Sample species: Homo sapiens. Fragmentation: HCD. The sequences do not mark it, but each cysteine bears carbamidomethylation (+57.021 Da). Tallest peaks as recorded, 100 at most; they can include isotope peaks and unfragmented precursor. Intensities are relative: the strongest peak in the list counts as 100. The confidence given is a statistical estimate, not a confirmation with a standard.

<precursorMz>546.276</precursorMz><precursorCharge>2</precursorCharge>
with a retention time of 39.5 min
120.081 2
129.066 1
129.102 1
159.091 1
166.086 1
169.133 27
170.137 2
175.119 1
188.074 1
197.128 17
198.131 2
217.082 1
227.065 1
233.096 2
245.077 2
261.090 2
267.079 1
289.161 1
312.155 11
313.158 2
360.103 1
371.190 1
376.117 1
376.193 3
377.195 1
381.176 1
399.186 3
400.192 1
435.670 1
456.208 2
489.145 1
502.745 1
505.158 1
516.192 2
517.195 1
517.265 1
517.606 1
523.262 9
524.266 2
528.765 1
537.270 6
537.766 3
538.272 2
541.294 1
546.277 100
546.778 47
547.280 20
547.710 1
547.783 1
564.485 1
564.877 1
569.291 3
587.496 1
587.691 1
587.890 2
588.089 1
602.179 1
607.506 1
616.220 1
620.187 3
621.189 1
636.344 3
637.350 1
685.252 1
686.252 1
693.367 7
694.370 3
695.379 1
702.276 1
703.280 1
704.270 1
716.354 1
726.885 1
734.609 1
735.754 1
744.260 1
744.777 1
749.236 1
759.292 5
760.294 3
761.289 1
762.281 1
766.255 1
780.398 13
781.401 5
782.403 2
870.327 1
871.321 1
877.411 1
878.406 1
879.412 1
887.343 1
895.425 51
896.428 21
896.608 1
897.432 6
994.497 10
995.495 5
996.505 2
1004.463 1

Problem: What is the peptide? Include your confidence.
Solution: PVDSGLFSNR
Reliability: 0.99
Other candidates: none found

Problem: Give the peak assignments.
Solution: 120.081 imm(F); 169.133 a2; 170.137 a2 13C; 175.119 y1; 197.128 b2; 198.131 b2 13C; 289.161 y2; 312.155 b3; 313.158 b3 13C; 371.190 a4; 376.193 y3; 377.195 y3 13C; 381.176 b4-H2O; 399.186 b4; 400.192 b4 13C; 456.208 b5; 523.262 y4; 524.266 y4 13C; 537.270 precursor-H2O^2+; 541.294 a6; 546.277 precursor^2+; 546.778 precursor^2+ 13C; 547.280 precursor^2+ 13C2; 547.783 precursor^2+ 13C3; 569.291 b6; 636.344 y5; 637.350 y5 13C; 693.367 y6; 694.370 y6 13C; 695.379 y6 13C2; 716.354 b7; 780.398 y7; 781.401 y7 13C; 782.403 y7 13C2; 877.411 y8-H2O; 878.406 y8-NH3; 879.412 y8-NH3 13C; 895.425 y8; 896.428 y8 13C; 897.432 y8 13C2; 994.497 y9; 995.495 y9 13C; 996.505 y9 13C2

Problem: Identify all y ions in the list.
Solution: y1, y2, y3, y4, y5, y6, y7, y8 and y9.

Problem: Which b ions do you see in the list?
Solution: b2, b3, b4, b5, b6 and b7.

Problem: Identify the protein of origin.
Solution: Protein cordon-bleu (COBL, O75128), residues 551 to 560.

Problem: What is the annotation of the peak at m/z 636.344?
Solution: m/z 636.344 is labelled y5, which refers to the last 5 residues (LFSNR), charge 1+.